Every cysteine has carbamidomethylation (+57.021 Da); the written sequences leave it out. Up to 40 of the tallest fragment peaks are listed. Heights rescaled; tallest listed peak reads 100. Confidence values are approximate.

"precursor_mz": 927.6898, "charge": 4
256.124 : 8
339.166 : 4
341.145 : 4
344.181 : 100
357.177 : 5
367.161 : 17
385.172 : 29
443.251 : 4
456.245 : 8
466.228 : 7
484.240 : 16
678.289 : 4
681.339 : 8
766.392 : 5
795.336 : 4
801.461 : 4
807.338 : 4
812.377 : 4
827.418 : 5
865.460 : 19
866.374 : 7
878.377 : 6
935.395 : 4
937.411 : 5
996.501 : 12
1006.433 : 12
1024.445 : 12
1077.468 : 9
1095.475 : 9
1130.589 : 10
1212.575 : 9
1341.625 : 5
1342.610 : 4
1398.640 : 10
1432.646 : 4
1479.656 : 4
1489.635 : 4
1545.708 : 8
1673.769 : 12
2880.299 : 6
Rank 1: IAPSHM(+15.99)LVMTDEGFQIAGAAEGGGHSAASAPGTEVPVE (prob. 0.90)
Molecular formula: C158H247N43O56S2 | Cleavages seen: 11 of 37 | Neutral mass: 3706.730 Da
Fragment annotation:
344.181 → y3
385.172 → internal PGTE
443.251 → y4
484.240 → internal PGTEV
681.339 → internal PSHM(+15.99)LV
766.392 → b7
801.461 → b8-CH4SO
827.418 → y8
865.460 → b8
996.501 → b9
1212.575 → b11
1341.625 → b12
1398.640 → b13
1432.646 → b30-NH3 2+
1545.708 → b14
1673.769 → b15

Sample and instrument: This one is from Schistosoma mansoni. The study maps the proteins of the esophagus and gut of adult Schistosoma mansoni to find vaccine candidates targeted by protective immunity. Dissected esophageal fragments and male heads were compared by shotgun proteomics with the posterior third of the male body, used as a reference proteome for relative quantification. For digestion, trypsin was used.